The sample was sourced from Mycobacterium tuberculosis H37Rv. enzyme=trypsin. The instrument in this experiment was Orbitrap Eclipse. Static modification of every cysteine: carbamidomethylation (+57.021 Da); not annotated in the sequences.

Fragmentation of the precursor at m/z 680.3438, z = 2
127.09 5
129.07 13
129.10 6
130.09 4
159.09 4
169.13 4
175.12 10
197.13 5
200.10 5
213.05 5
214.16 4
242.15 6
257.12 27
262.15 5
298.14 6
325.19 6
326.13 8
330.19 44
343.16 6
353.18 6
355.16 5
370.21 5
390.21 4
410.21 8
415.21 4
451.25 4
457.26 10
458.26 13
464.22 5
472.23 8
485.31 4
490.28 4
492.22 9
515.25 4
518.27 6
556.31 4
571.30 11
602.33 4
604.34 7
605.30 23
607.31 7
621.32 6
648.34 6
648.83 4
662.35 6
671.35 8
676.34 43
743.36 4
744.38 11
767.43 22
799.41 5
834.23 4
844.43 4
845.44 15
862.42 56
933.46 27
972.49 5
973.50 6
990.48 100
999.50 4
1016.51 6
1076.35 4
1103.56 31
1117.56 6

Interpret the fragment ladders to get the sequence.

From precursor m/z 680.3438 and charge 2+, the neutral mass comes to 1358.673 Da.

y ladder, read from the C-terminal end, beginning with water plus a proton (19.018):
y1 175.12: +156.10 = R
y2 262.15: +87.03 = S
y3 390.21: +128.06 = Q
y4 518.27: +128.06 = Q
y5 605.30: +87.03 = S
y6 676.34: +71.04 = A
y7 862.42: +186.08 = W
y8 933.46: +71.04 = A
y9 990.48: +57.02 = G
y10 1103.56: +113.08 = L/I
Beyond the last y ion, up to the whole peptide (MH+): 256.12 = possibly Q + Q

b series, read from the N-terminus, starting from a proton (1.007):
b ion 129.07: +128.06 = a gap, perhaps Q, or A + G
b ion 257.12: +128.05 = Q
b ion 370.21: +113.09 = L/I

These singly charged ions give only part of the sequence: [gap 128.06]QLGAWASQQSR. I and L are not distinguished.

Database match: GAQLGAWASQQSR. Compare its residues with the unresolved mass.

128.06: GA, 128.059 by calculation
Total: 1358.669 Da calculated, 1358.673 Da from the precursor.

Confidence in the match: 99%
Assignments: 175.12 -> y1 +R, 262.15 -> y2 +S, 390.21 -> y3 +Q, 518.27 -> y4 +Q, 605.30 -> y5 +S, 676.34 -> y6 +A, 862.42 -> y7 +W, 933.46 -> y8 +A, 990.48 -> y9 +G, 1103.56 -> y10 +L, 129.07 -> b2 +GA, 257.12 -> b3 +Q, 370.21 -> b4 +L, 607.31 -> y11-H2O++, 353.18 -> b4-NH3, 410.21 -> b5-NH3, 200.10 -> internal AQ, 214.16 -> internal QL-CO, 242.15 -> internal QL, 159.09 -> imm(W)